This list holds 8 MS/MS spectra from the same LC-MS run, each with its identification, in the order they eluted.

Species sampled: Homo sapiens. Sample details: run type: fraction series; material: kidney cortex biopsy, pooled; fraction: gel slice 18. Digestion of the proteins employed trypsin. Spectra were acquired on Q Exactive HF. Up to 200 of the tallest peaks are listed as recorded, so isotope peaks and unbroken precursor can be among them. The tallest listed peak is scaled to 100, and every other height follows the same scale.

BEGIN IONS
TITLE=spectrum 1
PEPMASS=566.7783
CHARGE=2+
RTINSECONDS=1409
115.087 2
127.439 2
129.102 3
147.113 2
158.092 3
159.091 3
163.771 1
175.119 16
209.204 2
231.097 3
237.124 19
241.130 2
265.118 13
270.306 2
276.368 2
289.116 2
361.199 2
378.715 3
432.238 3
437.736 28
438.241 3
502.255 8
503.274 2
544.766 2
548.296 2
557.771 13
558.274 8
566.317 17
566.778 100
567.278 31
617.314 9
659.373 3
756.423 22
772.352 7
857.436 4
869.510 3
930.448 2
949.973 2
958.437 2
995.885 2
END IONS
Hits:
1. EETRNAAWR (prob. 0.99)
Molecular formula: C47H73N17O16 | Error: -0.1 ppm
Peak annotations: [(158.09, "y1-NH3"), (159.09, "imm. W"), (175.12, "y1"), (231.10, "a2"), (361.20, "y2"), (432.24, "y3"), (437.74, "y7(2+)"), (438.24, "y7(2+) M+1"), (502.26, "y8(2+)"), (503.27, "y4"), (557.77, "precursor-H2O(2+)"), (558.27, "precursor-H2O(2+) M+1"), (566.78, "precursor(2+)"), (567.28, "precursor(2+) M+1"), (617.31, "y5"), (772.35, "b7"), (857.44, "y7-NH3"), (930.45, "a8"), (958.44, "b8")]

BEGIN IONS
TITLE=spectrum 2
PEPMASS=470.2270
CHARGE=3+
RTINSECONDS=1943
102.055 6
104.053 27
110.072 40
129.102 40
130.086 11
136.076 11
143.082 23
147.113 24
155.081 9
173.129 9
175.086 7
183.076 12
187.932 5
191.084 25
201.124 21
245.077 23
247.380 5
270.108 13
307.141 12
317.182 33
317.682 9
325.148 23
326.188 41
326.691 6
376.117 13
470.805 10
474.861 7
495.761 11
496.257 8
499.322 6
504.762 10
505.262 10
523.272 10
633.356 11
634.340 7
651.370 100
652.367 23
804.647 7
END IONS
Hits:
1. [Gln->pyro-Glu]-QASMEDIPGRGHK (prob. 0.90)
Molecular formula: C58H93N19O20S | Error: +1.9 ppm
Peak annotations: [(102.06, "imm. E"), (104.05, "imm. M"), (110.07, "imm. H"), (129.10, "y1-H2O"), (130.09, "y1-NH3"), (147.11, "y1"), (155.08, "a2"), (183.08, "b2"), (245.08, "int(ED)"), (270.11, "b3"), (326.19, "y6(2+)"), (326.69, "y6(2+) M+1"), (376.12, "int(MED)"), (495.76, "y9-H2O(2+)"), (496.26, "y9-NH3(2+)"), (504.76, "y9(2+)"), (505.26, "int(PGRGH)"), (634.34, "y6-NH3"), (651.37, "y6"), (652.37, "y6 M+1")]

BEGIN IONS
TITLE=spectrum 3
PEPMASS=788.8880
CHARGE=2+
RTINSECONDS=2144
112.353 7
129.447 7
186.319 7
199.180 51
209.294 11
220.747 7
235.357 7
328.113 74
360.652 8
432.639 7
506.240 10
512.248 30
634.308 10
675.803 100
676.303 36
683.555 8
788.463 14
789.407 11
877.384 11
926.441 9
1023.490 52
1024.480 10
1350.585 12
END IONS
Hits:
1. LLPDDPYEKAC[Carbamidomethyl]QK (prob. 0.90)
Molecular formula: C69H109N17O23S | Error: +0.7 ppm
Peak annotations: [(199.18, "a2"), (328.11, "int(PDD)"), (506.24, "y4"), (512.25, "y8(2+)"), (675.80, "y11(2+)"), (676.30, "y11(2+) M+1"), (926.44, "y7"), (1023.49, "y8"), (1350.59, "y11")]

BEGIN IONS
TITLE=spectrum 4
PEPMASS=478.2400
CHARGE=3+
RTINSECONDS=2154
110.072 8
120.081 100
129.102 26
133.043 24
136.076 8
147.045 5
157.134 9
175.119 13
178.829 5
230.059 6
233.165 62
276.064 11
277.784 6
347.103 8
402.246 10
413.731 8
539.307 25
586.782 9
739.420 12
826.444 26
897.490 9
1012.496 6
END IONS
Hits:
1. FIC[Carbamidomethyl]DASSLHQVR (prob. 0.99)
Molecular formula: C61H97N19O19S | Error: +3.7 ppm
Peak annotations: [(110.07, "imm. H"), (120.08, "imm. F"), (133.04, "imm. C(cam)"), (175.12, "y1"), (233.17, "a2"), (276.06, "int(C[Carbamidomethyl]D)"), (347.10, "int(C[Carbamidomethyl]DA)"), (402.25, "y3"), (413.73, "y7(2+)"), (539.31, "y4"), (586.78, "y10(2+)"), (739.42, "y6"), (826.44, "y7"), (897.49, "y8")]

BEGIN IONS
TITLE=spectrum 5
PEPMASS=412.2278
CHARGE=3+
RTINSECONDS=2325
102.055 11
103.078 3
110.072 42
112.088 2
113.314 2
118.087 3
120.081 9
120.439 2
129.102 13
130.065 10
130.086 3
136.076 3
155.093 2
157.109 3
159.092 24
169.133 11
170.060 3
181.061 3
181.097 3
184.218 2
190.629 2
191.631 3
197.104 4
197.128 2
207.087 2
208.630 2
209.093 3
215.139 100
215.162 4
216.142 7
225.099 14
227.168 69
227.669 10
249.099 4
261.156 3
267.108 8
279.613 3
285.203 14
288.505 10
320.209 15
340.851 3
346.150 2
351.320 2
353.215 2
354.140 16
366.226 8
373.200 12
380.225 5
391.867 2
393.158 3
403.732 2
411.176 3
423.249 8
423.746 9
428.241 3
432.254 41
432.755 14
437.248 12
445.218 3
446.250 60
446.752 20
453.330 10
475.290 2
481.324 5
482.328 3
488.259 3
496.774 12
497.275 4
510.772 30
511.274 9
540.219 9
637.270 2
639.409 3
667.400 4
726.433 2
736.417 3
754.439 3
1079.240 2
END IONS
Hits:
1. RKPVWSHEPV (prob. 0.99)
Molecular formula: C57H87N17O14 | Error: -0.2 ppm
Peak annotations: [(102.06, "imm. E"), (110.07, "imm. H"), (112.09, "imm. R-NH3"), (118.09, "y1"), (159.09, "imm. W"), (191.63, "b3(2+)"), (197.10, "int(SH-CO)"), (197.13, "y2-H2O"), (207.09, "int(SH-H2O)"), (215.14, "y2"), (216.14, "y2 M+1"), (225.10, "int(SH)"), (249.10, "int(HE-H2O)"), (267.11, "int(HE)"), (285.20, "b2"), (354.14, "int(SHE)"), (411.18, "int(WSH)"), (437.25, "b7-H2O(2+)"), (446.25, "b7(2+)"), (446.75, "b7(2+) M+1"), (453.33, "a4"), (481.32, "b4"), (482.33, "b4 M+1"), (510.77, "b8(2+)"), (511.27, "b8(2+) M+1"), (540.22, "int(WSHE)"), (639.41, "a5"), (667.40, "b5"), (736.42, "b6-H2O"), (754.44, "b6")]

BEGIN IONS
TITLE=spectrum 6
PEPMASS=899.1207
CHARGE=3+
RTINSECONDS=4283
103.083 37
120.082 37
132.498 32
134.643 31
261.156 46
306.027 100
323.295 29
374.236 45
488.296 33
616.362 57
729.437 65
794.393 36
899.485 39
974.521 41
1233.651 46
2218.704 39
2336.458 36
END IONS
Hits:
1. RLFAQLAGDDM[Oxidation]EVSATELMNILNK (prob. 0.90)
Molecular formula: C115H191N31O39S2 | Error: +1.7 ppm
Peak annotations: [(120.08, "imm. F"), (261.16, "y2"), (374.24, "y3"), (488.30, "b4"), (616.36, "b5"), (729.44, "b6"), (974.52, "y8"), (1233.65, "y11")]

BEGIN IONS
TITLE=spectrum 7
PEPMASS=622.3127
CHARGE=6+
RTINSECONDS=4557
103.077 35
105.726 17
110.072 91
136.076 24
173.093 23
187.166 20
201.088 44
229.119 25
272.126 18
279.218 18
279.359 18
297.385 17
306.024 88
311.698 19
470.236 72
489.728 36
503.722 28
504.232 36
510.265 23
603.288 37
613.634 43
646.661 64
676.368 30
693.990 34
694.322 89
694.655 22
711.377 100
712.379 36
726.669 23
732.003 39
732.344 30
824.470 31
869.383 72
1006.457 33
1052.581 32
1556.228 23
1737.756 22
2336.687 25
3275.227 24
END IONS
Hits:
1. FRPSDEHHPEVKADGYVDNLAEAVDLLLQHADK (prob. 0.90)
Molecular formula: C164H250N46O54 | Error: +2.5 ppm
Peak annotations: [(110.07, "imm. H"), (136.08, "imm. Y"), (173.09, "int(AE-CO)"), (201.09, "int(AE)"), (229.12, "int(EV)"), (272.13, "int(AEA)"), (470.24, "y4"), (503.72, "b8(2+)"), (603.29, "b5"), (676.37, "y12(2+)"), (693.99, "b18(3+)"), (711.38, "y6"), (712.38, "y6 M+1"), (732.00, "b19(3+)"), (732.34, "b19(3+) M+1"), (824.47, "y7"), (869.38, "b7"), (1006.46, "b8"), (1052.58, "y9")]

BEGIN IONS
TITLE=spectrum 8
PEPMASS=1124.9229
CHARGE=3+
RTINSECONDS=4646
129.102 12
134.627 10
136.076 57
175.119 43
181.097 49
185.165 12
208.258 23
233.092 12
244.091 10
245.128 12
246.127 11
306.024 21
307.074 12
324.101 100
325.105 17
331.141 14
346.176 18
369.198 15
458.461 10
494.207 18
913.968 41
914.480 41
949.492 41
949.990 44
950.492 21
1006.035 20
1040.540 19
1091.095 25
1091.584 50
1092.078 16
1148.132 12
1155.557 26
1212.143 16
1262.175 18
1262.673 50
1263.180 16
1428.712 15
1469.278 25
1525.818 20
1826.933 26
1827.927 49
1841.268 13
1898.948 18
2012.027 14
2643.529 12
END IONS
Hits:
1. YC[Carbamidomethyl]IGLNETQLGIIAPFWLKDTLENTIGHR (prob. 0.90)
Molecular formula: C153H238N40O44S | Error: +3.9 ppm
Peak annotations: [(136.08, "imm. Y"), (175.12, "y1"), (244.09, "int(NE)"), (245.13, "int(PF)"), (324.10, "b2"), (325.11, "b2 M+1"), (331.14, "int(C[Carbamidomethyl]IG)"), (369.20, "y3"), (494.21, "b4"), (913.97, "y15(2+)"), (949.49, "y16(2+)"), (949.99, "y16(2+) M+1"), (950.49, "y16(2+) M+2"), (1006.04, "y17(2+)"), (1040.54, "y9"), (1091.10, "y19(2+)"), (1155.56, "y10"), (1262.18, "y22(2+)"), (1262.67, "y22(2+) M+1"), (1263.18, "y22(2+) M+2"), (1826.93, "y15"), (1827.93, "y15 M+1")]